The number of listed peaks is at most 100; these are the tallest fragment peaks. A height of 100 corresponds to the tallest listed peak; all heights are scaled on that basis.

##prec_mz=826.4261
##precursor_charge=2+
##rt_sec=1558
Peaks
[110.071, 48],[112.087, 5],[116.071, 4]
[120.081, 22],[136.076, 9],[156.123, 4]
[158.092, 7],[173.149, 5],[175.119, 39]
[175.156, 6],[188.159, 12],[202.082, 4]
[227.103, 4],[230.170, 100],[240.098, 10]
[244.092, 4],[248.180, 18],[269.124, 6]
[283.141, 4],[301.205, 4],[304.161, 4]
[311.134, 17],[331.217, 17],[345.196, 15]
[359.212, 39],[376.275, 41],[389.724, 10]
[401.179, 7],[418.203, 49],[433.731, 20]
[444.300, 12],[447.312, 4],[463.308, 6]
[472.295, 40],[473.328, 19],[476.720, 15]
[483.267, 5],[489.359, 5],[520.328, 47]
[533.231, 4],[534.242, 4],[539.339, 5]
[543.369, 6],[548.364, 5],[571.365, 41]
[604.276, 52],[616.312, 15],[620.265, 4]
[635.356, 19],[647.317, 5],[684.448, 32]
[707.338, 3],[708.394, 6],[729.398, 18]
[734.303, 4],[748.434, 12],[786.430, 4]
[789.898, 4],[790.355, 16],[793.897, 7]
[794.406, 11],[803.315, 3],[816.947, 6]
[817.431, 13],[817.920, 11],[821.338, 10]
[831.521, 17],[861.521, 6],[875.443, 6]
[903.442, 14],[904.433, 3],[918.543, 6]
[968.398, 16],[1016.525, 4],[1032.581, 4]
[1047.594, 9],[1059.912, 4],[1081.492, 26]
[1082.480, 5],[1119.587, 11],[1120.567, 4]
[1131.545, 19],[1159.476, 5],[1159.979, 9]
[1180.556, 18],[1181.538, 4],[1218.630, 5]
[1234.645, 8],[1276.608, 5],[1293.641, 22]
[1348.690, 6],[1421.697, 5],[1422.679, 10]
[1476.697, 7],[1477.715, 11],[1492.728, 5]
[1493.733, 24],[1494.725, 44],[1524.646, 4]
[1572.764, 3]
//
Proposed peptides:
1. (+229.16)-ELVLFSNSDNER (0.99)
Modifications: a TMT 6/10/11-plex tag on the N-terminus; Formula: C68[13C]4H115N18[15N]O25; Intensity explained: 44%; Bonds covered: 11 of 11; From protein: DNA topoisomerase 2-alpha (TOP2A, O42130); Residues: 703-714
Peak labels:
  175.12 y1+
  304.16 y2+
  418.20 y3+
  533.23 y4+
  620.27 y5+
  734.30 y6+
  821.34 y7+
  968.40 y8+
  1081.49 y9+
  1180.56 y10+
  1293.64 y11+
  647.32 y11++
  359.21 b1+
  472.30 b2+
  571.37 b3+
  684.45 b4+
  831.52 b5+
  918.54 b6+
  1032.58 b7+
  1234.65 b9+
  1348.69 b10+
  158.09 y1-NH3+
  401.18 y3-NH3+
  1276.61 y11-NH3+
  331.22 a1+
  444.30 a2+
  543.37 a3+
  817.43 precursor-H2O++
  817.92 precursor-NH3++
  112.09 immonium R-NH3
  120.08 immonium F
  230.17 tag ion

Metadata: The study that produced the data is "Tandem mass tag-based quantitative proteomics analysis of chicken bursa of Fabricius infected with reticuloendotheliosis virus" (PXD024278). The sample analysed here came from Gallus gallus. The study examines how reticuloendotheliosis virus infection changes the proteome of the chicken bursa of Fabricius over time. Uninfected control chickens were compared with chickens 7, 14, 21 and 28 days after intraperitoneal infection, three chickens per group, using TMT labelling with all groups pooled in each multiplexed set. Sample conditions: strain: specific-pathogen-free chicken; material: bursa of Fabricius; fraction: 5. The enzyme used for digestion was trypsin. Precursors were fragmented using HCD; instrument: Q Exactive Plus.